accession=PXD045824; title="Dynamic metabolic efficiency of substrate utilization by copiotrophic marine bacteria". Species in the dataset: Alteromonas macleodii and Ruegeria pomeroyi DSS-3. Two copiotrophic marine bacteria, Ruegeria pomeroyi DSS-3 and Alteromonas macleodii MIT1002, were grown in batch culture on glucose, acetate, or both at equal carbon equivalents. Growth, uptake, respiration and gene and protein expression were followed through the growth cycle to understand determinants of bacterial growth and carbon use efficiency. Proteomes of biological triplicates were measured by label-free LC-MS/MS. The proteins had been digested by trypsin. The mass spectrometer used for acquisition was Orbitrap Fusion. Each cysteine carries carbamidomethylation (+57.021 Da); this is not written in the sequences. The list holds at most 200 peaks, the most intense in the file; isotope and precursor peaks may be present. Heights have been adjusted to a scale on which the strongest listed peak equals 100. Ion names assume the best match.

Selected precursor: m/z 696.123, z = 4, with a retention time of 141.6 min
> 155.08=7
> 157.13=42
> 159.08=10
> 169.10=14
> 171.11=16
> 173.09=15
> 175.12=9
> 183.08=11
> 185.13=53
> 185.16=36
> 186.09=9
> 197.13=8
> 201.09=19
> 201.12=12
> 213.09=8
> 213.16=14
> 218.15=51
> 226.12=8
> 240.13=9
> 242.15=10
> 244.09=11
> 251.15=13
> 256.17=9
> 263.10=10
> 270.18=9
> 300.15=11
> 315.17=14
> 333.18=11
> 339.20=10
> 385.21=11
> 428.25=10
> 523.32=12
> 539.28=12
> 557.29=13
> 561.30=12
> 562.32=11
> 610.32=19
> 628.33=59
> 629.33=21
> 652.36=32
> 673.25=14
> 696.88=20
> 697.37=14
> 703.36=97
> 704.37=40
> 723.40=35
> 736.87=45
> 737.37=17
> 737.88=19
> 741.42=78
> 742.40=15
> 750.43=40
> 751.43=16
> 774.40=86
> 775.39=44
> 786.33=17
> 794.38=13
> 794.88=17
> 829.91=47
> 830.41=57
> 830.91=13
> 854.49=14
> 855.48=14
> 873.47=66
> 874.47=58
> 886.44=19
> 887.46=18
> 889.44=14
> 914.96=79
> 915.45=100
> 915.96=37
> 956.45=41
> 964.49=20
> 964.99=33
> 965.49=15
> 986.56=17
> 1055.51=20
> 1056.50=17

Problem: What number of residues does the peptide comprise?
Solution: A total of 28 residues.

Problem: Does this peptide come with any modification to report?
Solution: No, nothing to report.

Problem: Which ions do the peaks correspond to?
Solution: y2 +AK (218.15); y3 +D (333.18); y7 (703.36); y8 +A (774.40); y9 +V (873.47); y10 +I (986.56); y14++ (736.87); y15++ +D (794.38); y16++ +A (829.91); y17++ +L (886.44); y18++ +G (914.96); y19++ +V (964.49); y22+++ +ALI (742.40); b2 +LA (185.13); b4 +EA (385.21); b6 +TA (557.29); b7 +A (628.33); b8 +L (741.42); b9 +I (854.49); y2-NH3 (201.12); y3-H2O (315.17); b6-H2O (539.28); b7-H2O (610.32); b8-H2O (723.40); a2 (157.13); internal AT-H2O (155.08); internal AP (169.10); internal GL (171.11); internal AT (173.09); internal AE-H2O (183.08); internal IV-CO (185.16); internal AE (201.09); internal IV (213.16); internal APA (240.13); internal GLA (242.15); internal ADG (244.09); internal HI (251.15); internal AAL (256.17); internal IVG (270.18); internal LAD (300.15); internal VAPA (339.20); b7 M+1 (629.33); y7 M+1 (704.37); y14++ M+1 (737.37); y15++ M+1 (794.88); y16++ M+1 (830.41); y16++ M+2 (830.91); y9 M+1 (874.47); y18++ M+1 (915.45); y18++ M+2 (915.96); y19++ M+1 (964.99); y19++ M+2 (965.49)

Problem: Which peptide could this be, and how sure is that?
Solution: LAEATAALIVGLADGYEHIVAPATTDAK
Confidence: 0.99

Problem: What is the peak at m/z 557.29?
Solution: m/z 557.29 is due to b6, that is, the first 6 residues (LAEATA), charge 1+.

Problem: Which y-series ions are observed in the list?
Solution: y2, y3, y7, y8, y9, y10, y14, y15, y16, y17, y18, y19 and y22.